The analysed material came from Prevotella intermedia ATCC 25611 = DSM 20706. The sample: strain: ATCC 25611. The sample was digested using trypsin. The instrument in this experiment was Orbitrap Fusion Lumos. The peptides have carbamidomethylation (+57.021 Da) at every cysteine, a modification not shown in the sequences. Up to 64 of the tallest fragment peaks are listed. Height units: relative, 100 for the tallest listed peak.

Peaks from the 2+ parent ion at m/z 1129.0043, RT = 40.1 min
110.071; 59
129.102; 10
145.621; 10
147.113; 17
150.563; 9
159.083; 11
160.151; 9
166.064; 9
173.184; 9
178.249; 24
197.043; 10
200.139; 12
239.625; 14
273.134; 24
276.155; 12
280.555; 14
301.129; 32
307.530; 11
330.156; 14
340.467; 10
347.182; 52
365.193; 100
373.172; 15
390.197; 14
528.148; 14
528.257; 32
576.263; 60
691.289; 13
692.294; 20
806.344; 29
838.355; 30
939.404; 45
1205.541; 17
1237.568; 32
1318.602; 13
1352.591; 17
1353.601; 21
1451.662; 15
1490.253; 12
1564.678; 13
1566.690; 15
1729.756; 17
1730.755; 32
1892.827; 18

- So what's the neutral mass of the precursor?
  In daltons, 2255.994, from (m/z − 1.00728) × 2.

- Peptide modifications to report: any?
  Yes, this peptide carries deamidation on N14.

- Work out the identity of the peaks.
  365.193  b3
576.263  y5
110.071  imm(H)
347.182  b3-H2O
939.404  y8
1237.568  y11
301.129  int. HY
528.257  b4
1730.755  y15+i
838.355  y7
806.344  b6
273.134  int. HY-CO
1353.601  y12+i
1892.827  y16
1729.756  y15
147.113  y1
1352.591  y12
1566.690  y14
1451.662  y13
373.172  y3-NH3
390.197  y3
691.289  y6
1318.602  b11
276.155  y2
200.139  a2
129.102  y1-H2O

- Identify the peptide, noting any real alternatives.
  NLHYYDVDANITFN(+0.98)GENEK
Reliability: almost certain

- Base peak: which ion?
  The peak at m/z 365.193 comes from b3, that is, the first 3 residues (NLH), charge 1+.

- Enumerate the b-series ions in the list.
  b3, b4, b6 and b11.